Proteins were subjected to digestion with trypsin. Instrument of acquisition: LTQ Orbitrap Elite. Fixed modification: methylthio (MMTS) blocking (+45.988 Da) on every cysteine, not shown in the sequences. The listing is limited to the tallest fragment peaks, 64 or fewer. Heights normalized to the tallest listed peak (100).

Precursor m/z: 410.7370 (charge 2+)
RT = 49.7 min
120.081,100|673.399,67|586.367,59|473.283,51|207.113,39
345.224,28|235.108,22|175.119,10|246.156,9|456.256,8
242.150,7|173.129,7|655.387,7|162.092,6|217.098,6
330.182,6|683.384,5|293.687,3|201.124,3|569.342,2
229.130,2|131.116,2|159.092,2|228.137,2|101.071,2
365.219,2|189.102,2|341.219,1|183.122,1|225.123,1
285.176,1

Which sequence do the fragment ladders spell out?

Precursor m/z = 410.7370, charge = 2+, neutral mass = 819.459 Da.

We read the y series from the C-terminus, starting from water plus a proton (19.018):
y1 175.119: +156.101 = R
y2 246.156: +71.037 = A
y3 345.224: +99.068 = V
y4 473.283: +128.059 = Q
y5 586.367: +113.084 = L/I
y6 673.399: +87.032 = S
Subtracting the last y ion from MH+: 147.07 = F

The matching sequence is FSLQVAR, which has a calculated mass of 819.460 Da. The mass differences alone cannot distinguish L from I.

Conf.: secure
Fragment matches:
mz,ion
120.08,immonium F
673.40,y6
586.37,y5
473.28,y4
207.11,a2
345.22,y3
235.11,b2
175.12,y1
246.16,y2
456.26,y4-NH3
242.15,int. LQ
173.13,int. SL-CO
655.39,y6-H2O
217.10,b2-H2O
330.18,b3-H2O
293.69,y5^2+
201.12,int. SL
569.34,y5-NH3
229.13,y2-NH3
101.07,immonium Q
341.22,int. LQV
285.18,y5-NH3^2+